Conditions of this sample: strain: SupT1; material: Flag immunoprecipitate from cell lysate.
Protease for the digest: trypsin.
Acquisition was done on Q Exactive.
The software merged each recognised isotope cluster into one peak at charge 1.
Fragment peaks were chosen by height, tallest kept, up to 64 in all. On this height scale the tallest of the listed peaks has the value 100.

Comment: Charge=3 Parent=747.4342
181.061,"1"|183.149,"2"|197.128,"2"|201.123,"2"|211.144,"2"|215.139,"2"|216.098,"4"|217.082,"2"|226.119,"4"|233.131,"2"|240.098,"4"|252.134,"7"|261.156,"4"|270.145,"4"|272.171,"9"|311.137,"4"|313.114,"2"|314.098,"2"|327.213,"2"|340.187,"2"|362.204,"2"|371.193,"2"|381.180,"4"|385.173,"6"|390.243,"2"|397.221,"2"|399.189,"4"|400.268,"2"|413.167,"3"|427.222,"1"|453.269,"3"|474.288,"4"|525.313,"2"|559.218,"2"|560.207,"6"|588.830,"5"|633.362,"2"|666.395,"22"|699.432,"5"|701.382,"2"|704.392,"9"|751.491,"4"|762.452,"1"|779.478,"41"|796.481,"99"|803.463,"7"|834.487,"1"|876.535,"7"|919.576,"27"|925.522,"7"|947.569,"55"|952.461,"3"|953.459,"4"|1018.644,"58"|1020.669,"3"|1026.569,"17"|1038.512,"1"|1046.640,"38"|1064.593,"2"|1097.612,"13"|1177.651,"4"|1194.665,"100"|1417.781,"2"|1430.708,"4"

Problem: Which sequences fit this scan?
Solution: GLRPLELPAVPATEPGNKKPR
Assignment confidence: 99%

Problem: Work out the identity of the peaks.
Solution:
| m/z | ion |
|---|---|
| 183.149 | int. PL-CO |
| 197.128 | int. VP |
| 211.144 | int. PL |
| 252.134 | int. PAT-H2O |
| 270.145 | int. PAT |
| 272.171 | y2 |
| 327.213 | b3 |
| 340.187 | int. PLE |
| 385.173 | int. TEPG |
| 390.243 | b7++ |
| 397.221 | int. PGNK |
| 399.189 | int. PATE |
| 400.268 | y3 |
| 453.269 | int. PLEL |
| 474.288 | b9++ |
| 525.313 | int. PGNKK |
| 588.830 | y11-H2O++ |
| 666.395 | b6 |
| 699.432 | y6 |
| 762.452 | b7-NH3 |
| 779.478 | b7 |
| 796.481 | y7 |
| 876.535 | b8 |
| 919.576 | a9 |
| 925.522 | y8 |
| 947.569 | b9 |
| 1018.644 | a10 |
| 1026.569 | y9 |
| 1046.640 | b10 |
| 1097.612 | y10 |
| 1194.665 | y11 |

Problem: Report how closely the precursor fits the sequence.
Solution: The deviation from the calculated m/z of 747.4340 is +0.3 ppm.

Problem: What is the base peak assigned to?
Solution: The ion y11 accounts for m/z 1194.665: the last 11 residues (PATEPGNKKPR), charge 1+.

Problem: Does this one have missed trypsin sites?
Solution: No cut occurred after K18, so the count is 1.

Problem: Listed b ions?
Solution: b3, b6, b7, b8, b9 and b10.